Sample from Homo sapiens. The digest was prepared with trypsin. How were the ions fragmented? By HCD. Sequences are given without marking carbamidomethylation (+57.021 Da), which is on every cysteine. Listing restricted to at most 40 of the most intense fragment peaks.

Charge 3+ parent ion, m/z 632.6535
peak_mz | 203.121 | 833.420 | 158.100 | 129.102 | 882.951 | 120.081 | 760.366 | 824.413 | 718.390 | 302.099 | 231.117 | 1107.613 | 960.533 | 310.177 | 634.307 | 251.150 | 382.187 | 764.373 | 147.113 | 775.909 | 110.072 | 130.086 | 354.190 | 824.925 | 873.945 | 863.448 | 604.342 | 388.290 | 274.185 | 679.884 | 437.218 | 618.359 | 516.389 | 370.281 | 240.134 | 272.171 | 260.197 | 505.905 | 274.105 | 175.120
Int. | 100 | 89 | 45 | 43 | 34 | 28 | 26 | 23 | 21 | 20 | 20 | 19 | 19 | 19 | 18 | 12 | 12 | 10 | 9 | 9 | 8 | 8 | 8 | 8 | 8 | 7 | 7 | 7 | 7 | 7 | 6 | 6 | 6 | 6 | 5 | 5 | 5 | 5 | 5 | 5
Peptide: MVN[+0.9840]DAEKFAEEDKKLK
P(correct): 99%
Formula: C82H134N20O29S
Error: +2.1 ppm
Intensity explained: 68%
Source protein: Endoplasmic reticulum chaperone BiP (HSPA5, P11021)
Position in protein: 541-556
Organism: Homo sapiens
Precursor neutral mass: 1894.939 Da
Order not fixed by the main ion series: A5-E6, A9-D12
Fragment ions:
ion	m/z
a2	203.12
y14 2+	833.42
y1-H2O	129.10
y15 2+	882.95
imm(F)	120.08
y14-H2O 2+	824.41
y12 2+	718.39
internal N[+0.9840]DA	302.10
b2	231.12
y9	1107.61
y8	960.53
y1	147.11
y13 2+	775.91
y1-NH3	130.09
y15-H2O 2+	873.95
y3	388.29
y10 2+	618.36
y4	516.39
y3-H2O	370.28
y2	260.20